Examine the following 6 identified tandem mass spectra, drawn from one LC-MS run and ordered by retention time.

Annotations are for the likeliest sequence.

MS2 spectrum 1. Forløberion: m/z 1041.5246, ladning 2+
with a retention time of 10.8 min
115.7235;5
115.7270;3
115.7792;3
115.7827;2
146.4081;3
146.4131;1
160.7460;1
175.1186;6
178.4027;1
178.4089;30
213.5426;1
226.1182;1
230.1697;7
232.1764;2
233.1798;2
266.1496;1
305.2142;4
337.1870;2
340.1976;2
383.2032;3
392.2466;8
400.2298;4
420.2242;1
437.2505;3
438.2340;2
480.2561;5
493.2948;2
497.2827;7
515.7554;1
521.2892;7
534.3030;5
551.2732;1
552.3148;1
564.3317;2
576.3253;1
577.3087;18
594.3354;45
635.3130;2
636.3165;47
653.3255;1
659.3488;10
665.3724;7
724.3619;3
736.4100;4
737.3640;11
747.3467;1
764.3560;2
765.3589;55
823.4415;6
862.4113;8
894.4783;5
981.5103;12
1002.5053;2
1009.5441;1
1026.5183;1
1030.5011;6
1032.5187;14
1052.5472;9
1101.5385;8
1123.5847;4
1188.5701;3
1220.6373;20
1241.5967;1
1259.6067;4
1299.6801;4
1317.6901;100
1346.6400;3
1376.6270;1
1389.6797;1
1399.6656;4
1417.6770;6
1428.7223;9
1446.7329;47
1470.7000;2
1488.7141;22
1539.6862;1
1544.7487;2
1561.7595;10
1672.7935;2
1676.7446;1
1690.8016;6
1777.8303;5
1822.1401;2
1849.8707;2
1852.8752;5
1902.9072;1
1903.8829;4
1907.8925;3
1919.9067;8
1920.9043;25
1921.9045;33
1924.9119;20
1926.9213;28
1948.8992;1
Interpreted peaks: 1317.6901 y14+, 765.3589 b4+, 1446.7329 y15+, 636.3165 b3+, 594.3354 y5+, 1488.7141 b13+, 1220.6373 y13+, 577.3087 y5-NH3+, 1032.5187 precursor-H2O++, 981.5103 y10+, 737.3640 a4+, 1561.7595 y16+, 659.3488 y14++, 1052.5472 y11+, 1428.7223 y15-H2O+, 862.4113 b5+, 392.2466 b1+, 1101.5385 b8+, 497.2827 y4+, 521.2892 b2+, 665.3724 y6+, 1690.8016 y17+, 1030.5011 b7+, 1417.6770 b12+, 175.1186 y1+, 823.4415 y8+, 480.2561 y4-NH3+, 894.4783 y9+, 736.4100 y7+, 1299.6801 y14-H2O+, 1399.6656 b12-H2O+, 1123.5847 y12+, 1259.6067 b10+, 305.2142 intact tag, 400.2298 y3+, 383.2032 y3-NH3+, 1346.6400 b11+, 1188.5701 b9+, 1470.7000 b13-H2O+, 1002.5053 a7+, 493.2948 a2+, 337.1870 int PPAA, 1672.7935 y17-H2O+, 747.3467 b4-H2O+, 1241.5967 b10-H2O+, 1389.6797 a12+, 266.1496 int PPA, 226.1182 int PQ, 420.2242 int PPPQ
Best hit: (+304.21)-SEDEPPAASASAAPPPQR
ID confidence: 0.99
Alternatives: none close

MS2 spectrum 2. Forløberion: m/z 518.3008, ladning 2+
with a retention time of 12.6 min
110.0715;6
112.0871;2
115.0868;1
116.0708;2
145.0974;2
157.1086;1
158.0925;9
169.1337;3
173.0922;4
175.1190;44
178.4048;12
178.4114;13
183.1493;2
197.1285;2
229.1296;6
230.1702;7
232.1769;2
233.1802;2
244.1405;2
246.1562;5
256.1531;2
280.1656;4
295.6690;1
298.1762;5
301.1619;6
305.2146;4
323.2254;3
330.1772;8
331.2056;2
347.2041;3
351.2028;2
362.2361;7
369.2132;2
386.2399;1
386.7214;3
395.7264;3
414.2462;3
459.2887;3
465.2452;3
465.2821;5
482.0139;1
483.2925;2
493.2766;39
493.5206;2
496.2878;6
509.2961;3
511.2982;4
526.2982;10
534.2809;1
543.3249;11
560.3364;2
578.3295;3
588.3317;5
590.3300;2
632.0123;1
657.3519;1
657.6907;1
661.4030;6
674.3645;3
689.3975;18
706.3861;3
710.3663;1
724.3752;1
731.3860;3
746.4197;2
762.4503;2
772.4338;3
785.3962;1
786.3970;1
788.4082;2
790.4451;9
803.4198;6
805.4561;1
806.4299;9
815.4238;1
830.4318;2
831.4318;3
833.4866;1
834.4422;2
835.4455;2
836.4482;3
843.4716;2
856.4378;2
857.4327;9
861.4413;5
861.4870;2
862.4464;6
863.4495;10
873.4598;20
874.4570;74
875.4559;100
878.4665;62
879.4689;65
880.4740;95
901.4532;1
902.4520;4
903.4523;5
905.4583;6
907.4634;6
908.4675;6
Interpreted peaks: 175.1190 y1+, 493.2766 b2+, 689.3975 b4+, 543.3249 y5+, 526.2982 y5-NH3+, 158.0925 y1-NH3+, 790.4451 b5+, 330.1772 y3-NH3+, 362.2361 b1+, 229.1296 y2-NH3+, 661.4030 a4+, 298.1762 int PVT, 465.2821 a2+, 246.1562 y2+, 280.1656 int PVT-H2O, 305.2146 intact tag, 347.2041 y3+, 772.4338 b5-H2O+, 509.2961 precursor-H2O++, 674.3645 y6+, 861.4870 b6+, 590.3300 b3+, 369.2132 int PVTA, 762.4503 a5+, 843.4716 b6-H2O+, 112.0871 imm. R-NH3, 157.1086 y1-H2O+, 833.4866 a6+
Best hit: (+304.21)-GMPVTAR
ID confidence: 0.99
Alternatives: none close

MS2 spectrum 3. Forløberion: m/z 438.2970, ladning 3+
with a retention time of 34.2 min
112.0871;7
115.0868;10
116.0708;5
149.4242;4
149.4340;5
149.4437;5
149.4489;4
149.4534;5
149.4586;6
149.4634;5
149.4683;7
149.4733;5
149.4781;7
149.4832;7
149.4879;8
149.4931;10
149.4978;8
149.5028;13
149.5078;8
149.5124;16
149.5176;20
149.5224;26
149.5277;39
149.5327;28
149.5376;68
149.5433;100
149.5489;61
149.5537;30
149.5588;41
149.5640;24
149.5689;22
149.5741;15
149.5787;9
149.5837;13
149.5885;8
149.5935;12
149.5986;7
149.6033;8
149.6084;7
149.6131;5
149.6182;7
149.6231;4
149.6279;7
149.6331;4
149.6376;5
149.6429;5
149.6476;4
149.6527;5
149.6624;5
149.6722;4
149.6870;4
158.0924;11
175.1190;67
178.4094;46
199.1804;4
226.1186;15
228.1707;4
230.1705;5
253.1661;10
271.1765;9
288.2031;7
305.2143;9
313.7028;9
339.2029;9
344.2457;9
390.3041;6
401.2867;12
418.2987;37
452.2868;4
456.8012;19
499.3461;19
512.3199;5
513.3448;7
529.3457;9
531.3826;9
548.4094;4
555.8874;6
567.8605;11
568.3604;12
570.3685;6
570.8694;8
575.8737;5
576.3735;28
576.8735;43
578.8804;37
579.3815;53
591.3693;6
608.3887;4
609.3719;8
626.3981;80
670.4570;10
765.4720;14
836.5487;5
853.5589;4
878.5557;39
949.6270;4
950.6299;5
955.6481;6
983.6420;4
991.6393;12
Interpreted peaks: 626.3981 y5+, 175.1190 y1+, 878.5557 y7-NH3+, 418.2987 b1+, 456.8012 b5++, 765.4720 y6-NH3+, 401.2867 y3+, 158.0924 y1-NH3+, 670.4570 b3-NH3+, 339.2029 int PQI, 271.1765 y2-NH3+, 344.2457 b3++, 531.3826 b2+, 305.2143 intact tag, 313.7028 y5++, 529.3457 y4+, 609.3719 y5-NH3+, 513.3448 b6++, 112.0871 imm. R-NH3, 288.2031 y2+, 390.3041 a1+, 512.3199 y4-NH3+, 452.2868 int PQIL
Best hit: (+304.21)-LLRPQILR
ID confidence: 0.99
Alternatives: none close

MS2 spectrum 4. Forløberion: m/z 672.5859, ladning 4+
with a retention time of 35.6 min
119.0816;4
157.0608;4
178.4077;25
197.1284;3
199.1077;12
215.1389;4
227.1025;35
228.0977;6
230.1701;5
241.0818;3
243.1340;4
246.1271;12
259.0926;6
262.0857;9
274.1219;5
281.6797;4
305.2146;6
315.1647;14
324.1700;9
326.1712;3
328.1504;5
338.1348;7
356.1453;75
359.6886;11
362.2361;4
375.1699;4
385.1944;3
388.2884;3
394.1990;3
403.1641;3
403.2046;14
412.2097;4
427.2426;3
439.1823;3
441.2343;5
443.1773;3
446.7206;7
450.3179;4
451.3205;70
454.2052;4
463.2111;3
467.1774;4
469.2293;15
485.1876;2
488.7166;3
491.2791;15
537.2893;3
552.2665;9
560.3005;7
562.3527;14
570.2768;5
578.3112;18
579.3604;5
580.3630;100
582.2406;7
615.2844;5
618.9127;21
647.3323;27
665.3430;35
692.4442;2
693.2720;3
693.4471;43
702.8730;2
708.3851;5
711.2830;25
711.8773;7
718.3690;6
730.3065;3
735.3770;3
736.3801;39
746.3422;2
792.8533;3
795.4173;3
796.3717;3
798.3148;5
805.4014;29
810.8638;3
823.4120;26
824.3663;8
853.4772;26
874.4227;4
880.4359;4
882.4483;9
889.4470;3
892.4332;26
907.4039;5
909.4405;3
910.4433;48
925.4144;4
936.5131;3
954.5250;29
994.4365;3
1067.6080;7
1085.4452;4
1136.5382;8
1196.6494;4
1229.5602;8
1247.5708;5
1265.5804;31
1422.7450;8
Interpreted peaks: 580.3630 y2+, 356.1453 int PEE, 451.3205 y1+, 910.4433 b7+, 693.4471 y3+, 736.3801 b5+, 227.1025 int PE, 665.3430 b4+, 1265.5804 b10+, 954.5250 y5+, 805.4014 b6-H2O+, 647.3323 b4-H2O+, 853.4772 y4+, 823.4120 b6+, 892.4332 b7-H2O+, 711.2830 int PEEPEE, 578.3112 b3+, 469.2293 int PEEI, 491.2791 b2+, 562.3527 y2-H2O+, 246.1271 int C(+57.02)L-CO, 199.1077 int PE-CO, 262.0857 int TC(+57.02), 882.4483 a7+, 1422.7450 y9+, 1136.5382 b9+, 560.3005 b3-H2O+, 711.8773 y9++, 338.1348 int PEE-H2O, 582.2406 int PEEPE, 1067.6080 y6+, 305.2146 intact tag, 259.0926 int EE, 718.3690 b5-H2O+, 570.2768 int PEEIT, 708.3851 a5+, 1247.5708 b10-H2O+, 274.1219 int C(+57.02)L, 362.2361 b1+, 215.1389 int IT, 281.6797 y2-H2O++, 375.1699 int ITC(+57.02), 1196.6494 y7+, 243.1340 int EI, 880.4359 y12-H2O++, 936.5131 y5-H2O+, 730.3065 int PEEITC(+57.02), 443.1773 int SPEE, 427.2426 y4++, 889.4470 y12++, 795.4173 a6+, 197.1284 int IT-H2O, 241.0818 int EE-H2O, 403.1641 int C(+57.02)LE, 702.8730 y9-H2O++, 485.1876 int EEPE
Best hit: (+304.21)-GESSASSPEEPEEITC(+57.02)LEK(+304.21)
ID confidence: 0.99
Alternatives: none close

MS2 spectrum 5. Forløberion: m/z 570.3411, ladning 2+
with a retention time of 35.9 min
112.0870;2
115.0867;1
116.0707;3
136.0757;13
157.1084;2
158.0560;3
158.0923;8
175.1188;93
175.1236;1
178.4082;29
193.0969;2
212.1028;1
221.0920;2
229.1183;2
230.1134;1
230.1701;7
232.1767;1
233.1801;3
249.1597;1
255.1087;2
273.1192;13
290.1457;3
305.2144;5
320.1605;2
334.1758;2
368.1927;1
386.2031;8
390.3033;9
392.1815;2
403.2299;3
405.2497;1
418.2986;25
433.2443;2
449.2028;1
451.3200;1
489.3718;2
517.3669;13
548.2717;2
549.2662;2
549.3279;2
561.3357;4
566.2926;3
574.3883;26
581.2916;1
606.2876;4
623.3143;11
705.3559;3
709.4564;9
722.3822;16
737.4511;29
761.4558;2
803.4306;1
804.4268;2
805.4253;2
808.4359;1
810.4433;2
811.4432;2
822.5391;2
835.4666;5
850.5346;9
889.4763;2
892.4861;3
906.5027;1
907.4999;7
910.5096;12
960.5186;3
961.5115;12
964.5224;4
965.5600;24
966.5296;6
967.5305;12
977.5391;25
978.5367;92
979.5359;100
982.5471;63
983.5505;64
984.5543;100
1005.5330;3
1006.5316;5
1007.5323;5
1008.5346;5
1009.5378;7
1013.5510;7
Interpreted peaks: 175.1188 y1+, 737.4511 b4+, 574.3883 b3+, 418.2986 b1+, 965.5600 b6+, 722.3822 y6+, 136.0757 imm. Y, 273.1192 y2-NH3+, 517.3669 b2+, 623.3143 y5+, 709.4564 a4+, 850.5346 b5+, 390.3033 a1+, 386.2031 y3-NH3+, 158.0923 y1-NH3+, 305.2144 intact tag, 561.3357 precursor-H2O++, 606.2876 y5-NH3+, 290.1457 y2+, 705.3559 y6-NH3+, 403.2299 y3+, 566.2926 y4+, 320.1605 int VGY, 112.0870 imm. R-NH3, 549.2662 y4-NH3+, 334.1758 int GYL, 822.5391 a5+, 489.3718 a2+, 157.1084 y1-H2O+, 433.2443 int VGYL, 392.1815 int YLD, 449.2028 int GYLD
Best hit: (+304.21)-LVGYLDR
ID confidence: 0.99
Alternatives: none close

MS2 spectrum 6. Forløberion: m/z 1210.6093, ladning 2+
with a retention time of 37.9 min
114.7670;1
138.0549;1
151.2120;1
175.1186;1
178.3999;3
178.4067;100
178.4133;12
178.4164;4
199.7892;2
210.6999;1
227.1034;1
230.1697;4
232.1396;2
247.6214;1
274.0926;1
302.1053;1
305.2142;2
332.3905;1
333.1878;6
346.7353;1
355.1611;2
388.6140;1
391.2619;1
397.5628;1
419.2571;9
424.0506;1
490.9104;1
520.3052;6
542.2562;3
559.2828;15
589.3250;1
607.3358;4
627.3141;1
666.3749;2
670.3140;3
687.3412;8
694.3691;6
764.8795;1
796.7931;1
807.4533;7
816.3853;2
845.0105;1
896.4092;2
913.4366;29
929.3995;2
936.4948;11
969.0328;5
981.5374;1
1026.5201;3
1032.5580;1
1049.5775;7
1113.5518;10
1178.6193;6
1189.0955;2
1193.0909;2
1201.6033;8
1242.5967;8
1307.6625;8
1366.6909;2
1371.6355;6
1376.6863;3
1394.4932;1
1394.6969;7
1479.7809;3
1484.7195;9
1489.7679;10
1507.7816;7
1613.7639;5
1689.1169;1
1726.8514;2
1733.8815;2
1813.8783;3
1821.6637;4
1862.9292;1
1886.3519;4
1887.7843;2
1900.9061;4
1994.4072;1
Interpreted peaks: 913.4366 y8+, 559.2828 y5+, 936.4948 b6+, 1489.7679 b11-H2O+, 1113.5518 y10+, 1484.7195 y13+, 419.2571 b1+, 1307.6625 b9+, 1242.5967 y11+, 687.3412 y6+, 1201.6033 precursor-H2O++, 1507.7816 b11+, 807.4533 b5+, 1394.6969 b10+, 1049.5775 b7+, 1371.6355 y12+, 1178.6193 b8+, 694.3691 b4+, 520.3052 b2+, 333.1878 y3+, 1613.7639 y14+, 1900.9061 y17+, 607.3358 b3+, 1376.6863 b10-H2O+, 670.3140 y6-NH3+, 1813.8783 y16+, 542.2562 y5-NH3+, 1026.5201 y9+, 1479.7809 a11+, 305.2142 intact tag, 232.1396 y2+, 896.4092 y8-NH3+, 666.3749 a4+, 816.3853 y7+, 1726.8514 y15+, 1733.8815 b13+, 355.1611 int PEQ, 175.1186 y1+, 227.1034 int PE, 589.3250 b3-H2O+, 1032.5580 b7-NH3+, 391.2619 a1+
Best hit: (+304.21)-NTSSLELEESLPEQPETGR
ID confidence: 0.99
Alternatives: none close

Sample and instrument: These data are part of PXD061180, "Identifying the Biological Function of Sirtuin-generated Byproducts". Origin (species): Homo sapiens. Recorded for this sample: strain: HCT116; material: cell lysate; extract: soluble fraction after 48-58 °C heat gradient; multiplexed treatments: water control, O-acetyl-ADP-ribose, ADP-ribose, nicotinamide, NAD, AMP (1 mM each). The digesting enzyme was trypsin. Acquisition: HCD on Orbitrap Fusion Lumos.